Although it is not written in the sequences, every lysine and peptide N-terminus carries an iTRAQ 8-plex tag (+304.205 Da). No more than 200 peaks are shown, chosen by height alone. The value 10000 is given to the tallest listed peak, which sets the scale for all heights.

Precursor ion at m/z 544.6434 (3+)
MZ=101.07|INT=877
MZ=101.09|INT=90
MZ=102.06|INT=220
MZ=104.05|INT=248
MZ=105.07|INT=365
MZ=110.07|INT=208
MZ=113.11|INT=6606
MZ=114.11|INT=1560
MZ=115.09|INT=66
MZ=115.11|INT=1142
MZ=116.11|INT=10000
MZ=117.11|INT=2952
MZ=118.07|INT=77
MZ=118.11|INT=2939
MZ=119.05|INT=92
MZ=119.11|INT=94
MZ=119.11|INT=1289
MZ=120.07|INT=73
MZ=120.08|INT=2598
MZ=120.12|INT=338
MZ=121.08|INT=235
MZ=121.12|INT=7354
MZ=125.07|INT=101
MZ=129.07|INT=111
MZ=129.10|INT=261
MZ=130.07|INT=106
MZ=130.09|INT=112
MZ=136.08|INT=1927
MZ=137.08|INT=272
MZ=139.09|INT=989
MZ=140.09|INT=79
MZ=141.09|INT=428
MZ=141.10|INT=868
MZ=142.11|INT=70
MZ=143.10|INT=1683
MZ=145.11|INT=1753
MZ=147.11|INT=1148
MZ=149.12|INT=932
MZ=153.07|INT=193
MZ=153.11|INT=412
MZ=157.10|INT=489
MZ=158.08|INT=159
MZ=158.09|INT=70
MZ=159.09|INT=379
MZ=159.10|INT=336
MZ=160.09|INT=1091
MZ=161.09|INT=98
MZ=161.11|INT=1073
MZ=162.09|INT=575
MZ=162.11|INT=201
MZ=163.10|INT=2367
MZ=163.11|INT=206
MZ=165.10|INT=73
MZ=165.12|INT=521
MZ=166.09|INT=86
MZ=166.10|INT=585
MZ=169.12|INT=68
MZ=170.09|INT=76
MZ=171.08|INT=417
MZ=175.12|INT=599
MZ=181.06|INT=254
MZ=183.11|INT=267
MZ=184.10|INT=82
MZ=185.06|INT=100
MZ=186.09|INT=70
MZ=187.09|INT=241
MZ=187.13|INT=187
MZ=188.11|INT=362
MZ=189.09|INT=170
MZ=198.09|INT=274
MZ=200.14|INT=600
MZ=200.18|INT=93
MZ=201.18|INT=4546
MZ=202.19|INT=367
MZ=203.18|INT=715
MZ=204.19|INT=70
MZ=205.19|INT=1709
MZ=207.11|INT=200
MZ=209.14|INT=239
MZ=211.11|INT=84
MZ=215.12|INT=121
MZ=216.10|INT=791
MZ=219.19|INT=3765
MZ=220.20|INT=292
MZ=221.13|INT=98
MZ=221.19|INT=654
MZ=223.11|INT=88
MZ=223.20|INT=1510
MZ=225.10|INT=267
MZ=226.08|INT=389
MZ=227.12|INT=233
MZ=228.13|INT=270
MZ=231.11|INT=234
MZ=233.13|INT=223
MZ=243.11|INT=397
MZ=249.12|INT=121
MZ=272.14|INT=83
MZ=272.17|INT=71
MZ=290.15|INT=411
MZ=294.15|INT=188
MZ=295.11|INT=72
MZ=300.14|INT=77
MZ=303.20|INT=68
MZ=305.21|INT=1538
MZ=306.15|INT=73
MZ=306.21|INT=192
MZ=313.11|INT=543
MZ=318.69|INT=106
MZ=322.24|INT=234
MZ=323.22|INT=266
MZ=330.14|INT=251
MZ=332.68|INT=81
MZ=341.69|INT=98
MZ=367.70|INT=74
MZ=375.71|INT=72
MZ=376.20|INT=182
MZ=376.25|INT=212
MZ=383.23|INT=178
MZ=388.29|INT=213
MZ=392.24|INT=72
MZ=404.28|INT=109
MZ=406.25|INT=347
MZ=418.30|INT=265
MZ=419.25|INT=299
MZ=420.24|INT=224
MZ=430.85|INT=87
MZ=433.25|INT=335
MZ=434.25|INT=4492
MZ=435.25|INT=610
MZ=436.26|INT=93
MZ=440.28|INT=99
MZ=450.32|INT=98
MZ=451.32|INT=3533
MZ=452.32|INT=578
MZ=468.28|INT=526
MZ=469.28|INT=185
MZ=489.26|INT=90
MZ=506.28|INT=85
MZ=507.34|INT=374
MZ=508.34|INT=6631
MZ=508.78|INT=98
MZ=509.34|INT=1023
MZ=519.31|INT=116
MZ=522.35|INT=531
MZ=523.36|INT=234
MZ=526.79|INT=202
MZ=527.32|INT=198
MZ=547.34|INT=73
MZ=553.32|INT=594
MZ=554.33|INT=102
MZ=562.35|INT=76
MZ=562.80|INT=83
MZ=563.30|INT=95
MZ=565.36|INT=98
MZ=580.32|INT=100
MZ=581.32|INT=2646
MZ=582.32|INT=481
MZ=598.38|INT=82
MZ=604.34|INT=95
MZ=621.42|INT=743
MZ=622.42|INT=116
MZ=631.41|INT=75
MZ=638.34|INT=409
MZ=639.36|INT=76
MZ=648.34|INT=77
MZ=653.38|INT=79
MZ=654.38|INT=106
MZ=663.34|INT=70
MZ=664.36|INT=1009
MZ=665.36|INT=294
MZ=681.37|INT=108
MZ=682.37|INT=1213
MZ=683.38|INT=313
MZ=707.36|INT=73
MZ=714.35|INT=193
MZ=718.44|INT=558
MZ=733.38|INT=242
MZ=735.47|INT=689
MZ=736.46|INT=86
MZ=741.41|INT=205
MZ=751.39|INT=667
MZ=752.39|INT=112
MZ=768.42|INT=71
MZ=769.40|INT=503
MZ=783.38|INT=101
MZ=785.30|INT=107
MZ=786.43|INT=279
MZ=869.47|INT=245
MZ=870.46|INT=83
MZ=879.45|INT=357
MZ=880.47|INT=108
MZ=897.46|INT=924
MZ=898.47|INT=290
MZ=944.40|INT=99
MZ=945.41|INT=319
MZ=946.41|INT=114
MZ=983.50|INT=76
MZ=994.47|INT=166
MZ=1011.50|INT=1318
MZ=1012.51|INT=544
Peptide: EFTSQNLGK
Match probability: 99%
Modified residues: only the fixed ones
Formula: C58[13C]14H118N18[15N]2O22
Calculated mass: 1630.9140 Da
Mass error: -3.4 ppm
Intensity explained: 55%
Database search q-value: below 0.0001
Order not shown by the fragments: none
Ion assignments: 116.11 is tag reporter, 121.12 is tag reporter, 508.34 is y2, 113.11 is tag reporter, 434.25 is b1, 451.32 is y1, 117.11 is tag reporter, 118.11 is tag reporter, 581.32 is b2, 114.11 is tag reporter, 305.21 is cleaved tag, 1011.50 is b6, 119.11 is tag reporter, 682.37 is b3, 115.11 is tag reporter, 509.34 is y2 13C, 664.36 is b3-18, 897.46 is b5, 101.07 is imm(Q), 621.42 is y3, 735.47 is y4, 751.39 is b4-18, 435.25 is b1 13C, 553.32 is a2, 452.32 is y1 13C, 718.44 is y4-17, 1012.51 is b6 13C, 769.40 is b4, 582.32 is b2 13C, 879.45 is b5-18, 120.12 is tag reporter, 683.38 is b3 13C, 665.36 is b3-18 13C, 898.47 is b5 13C, 330.14 is int. SQN, 869.47 is a5, 102.06 is imm(E), 741.41 is a4, 306.21 is cleaved tag 13C, 994.47 is b6-17, 622.42 is y3 13C, 654.38 is a3, 563.30 is b2-18, 119.11 is tag reporter, 436.26 is b1 13C2, 736.46 is y4 13C, 870.46 is a5 13C, 983.50 is a6

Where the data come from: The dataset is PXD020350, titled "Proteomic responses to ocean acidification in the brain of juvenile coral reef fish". The sample analysed here came from Acanthochromis polyacanthus. The sample: material: whole brain; time: juvenile, 5 weeks old; extract: protein, tryptic peptides, SCX fractionated; mixed channels: control and elevated CO2 (short-term, long-term, inter-generational) for sensitive and tolerant parental phenotypes. Proteins were digested with trypsin. The spectra were recorded on Q Exactive HF.